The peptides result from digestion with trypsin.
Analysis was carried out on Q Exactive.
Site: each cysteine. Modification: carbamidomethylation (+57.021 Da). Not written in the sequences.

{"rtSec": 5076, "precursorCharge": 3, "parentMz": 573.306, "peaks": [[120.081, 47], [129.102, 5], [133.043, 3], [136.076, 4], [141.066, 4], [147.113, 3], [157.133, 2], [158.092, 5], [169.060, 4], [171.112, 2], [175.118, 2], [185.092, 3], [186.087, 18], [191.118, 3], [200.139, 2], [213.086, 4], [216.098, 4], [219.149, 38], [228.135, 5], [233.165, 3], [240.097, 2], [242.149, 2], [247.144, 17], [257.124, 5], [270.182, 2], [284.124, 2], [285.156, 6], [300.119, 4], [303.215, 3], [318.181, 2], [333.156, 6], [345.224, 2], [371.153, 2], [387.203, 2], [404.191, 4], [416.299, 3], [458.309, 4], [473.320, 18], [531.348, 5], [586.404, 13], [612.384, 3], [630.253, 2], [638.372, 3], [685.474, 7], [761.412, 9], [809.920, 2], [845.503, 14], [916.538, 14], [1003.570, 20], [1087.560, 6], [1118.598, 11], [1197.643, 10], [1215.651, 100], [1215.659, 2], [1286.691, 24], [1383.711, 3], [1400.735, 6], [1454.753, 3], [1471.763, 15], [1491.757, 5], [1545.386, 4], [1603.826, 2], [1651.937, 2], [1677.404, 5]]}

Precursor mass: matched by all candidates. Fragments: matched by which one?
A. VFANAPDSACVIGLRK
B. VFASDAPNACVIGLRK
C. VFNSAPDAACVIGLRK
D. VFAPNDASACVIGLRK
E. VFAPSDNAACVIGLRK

VFANAPDSACVIGLRK, labeled A.

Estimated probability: 99%
Interpreted peaks:
147.113	y_1
303.215	y_2
416.299	y_3
473.320	y_4
586.404	y_5
685.474	y_6
845.503	y_7
916.538	y_8
1003.570	y_9
1118.598	y_10
1215.651	y_11
1286.691	y_12
1400.735	y_13
1471.763	y_14
809.920	y_15^2+
247.144	b_2
318.181	b_3
129.102	y_1-H2O
200.139	y_3-NH3^2+
1197.643	y_11-H2O
1383.711	y_13-NH3
1454.753	y_14-NH3
219.149	a_2
158.092	internal AN-CO
171.112	internal IG
185.092	internal PD-CO
186.087	internal AN
213.086	internal PD
257.124	internal ANA
270.182	internal VIG
284.124	internal APD
300.119	internal PDS
333.156	internal FAN
404.191	internal FANA
630.253	internal PDSACV
120.081	Imm-F
133.043	Imm-C(cam)